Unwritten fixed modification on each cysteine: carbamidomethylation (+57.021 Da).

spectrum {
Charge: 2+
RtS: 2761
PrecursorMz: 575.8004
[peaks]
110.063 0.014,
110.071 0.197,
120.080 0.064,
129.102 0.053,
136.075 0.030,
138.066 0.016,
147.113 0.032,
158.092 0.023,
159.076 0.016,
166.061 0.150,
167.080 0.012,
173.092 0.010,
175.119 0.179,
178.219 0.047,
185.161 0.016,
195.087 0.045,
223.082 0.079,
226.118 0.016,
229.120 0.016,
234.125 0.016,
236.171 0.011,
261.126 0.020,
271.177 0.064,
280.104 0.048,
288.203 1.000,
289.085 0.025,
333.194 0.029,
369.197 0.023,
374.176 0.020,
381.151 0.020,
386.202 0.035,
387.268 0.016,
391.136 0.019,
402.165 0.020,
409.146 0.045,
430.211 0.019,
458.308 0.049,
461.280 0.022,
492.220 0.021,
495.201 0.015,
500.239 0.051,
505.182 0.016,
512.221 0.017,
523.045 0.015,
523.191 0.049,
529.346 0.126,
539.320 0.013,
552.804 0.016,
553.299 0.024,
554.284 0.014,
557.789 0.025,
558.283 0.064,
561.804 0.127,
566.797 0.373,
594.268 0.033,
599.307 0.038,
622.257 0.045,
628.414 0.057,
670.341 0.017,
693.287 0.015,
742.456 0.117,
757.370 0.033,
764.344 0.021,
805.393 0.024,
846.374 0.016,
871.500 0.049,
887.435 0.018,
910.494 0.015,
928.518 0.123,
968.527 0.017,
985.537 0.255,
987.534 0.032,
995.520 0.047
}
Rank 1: (fo)-HGGENVAAVLR 90%
Modifications: formylation on the N-terminus; Formula: C48H79N17O16; Calculated monoisotopic mass: 1149.5891 Da; Precursor error: -2.5 ppm; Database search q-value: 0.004; From protein: 2-hydroxyacyl-CoA lyase 2 (ILVBL, A1L0T0); Position in protein: 53-63; Taxon: Homo sapiens
Assignments:
mz,ion
175.119,y1
288.203,y2
387.268,y3
458.308,y4
529.346,y5
628.414,y6
742.456,y7
871.500,y8
928.518,y9
985.537,y10
166.061,b1
223.082,b2
280.104,b3
409.146,b4
523.191,b5
622.257,b6
693.287,b7
158.092,y1-NH3
271.177,y2-NH3
391.136,b4-H2O
505.182,b5-H2O
846.374,b9-NH3
138.066,a1
195.087,a2
381.151,a4
566.797,prec-H2O(2+)
110.071,H immonium

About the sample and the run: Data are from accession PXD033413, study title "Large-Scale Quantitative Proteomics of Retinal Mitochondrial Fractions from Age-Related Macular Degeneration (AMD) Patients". Species sampled: Homo sapiens. Recorded for this sample: material: retinal pigment epithelium, organelle-enriched fraction; clinical group: early AMD (Minnesota Grading System stage 2). Digestion: trypsin. The measurements were made on Orbitrap Fusion Lumos.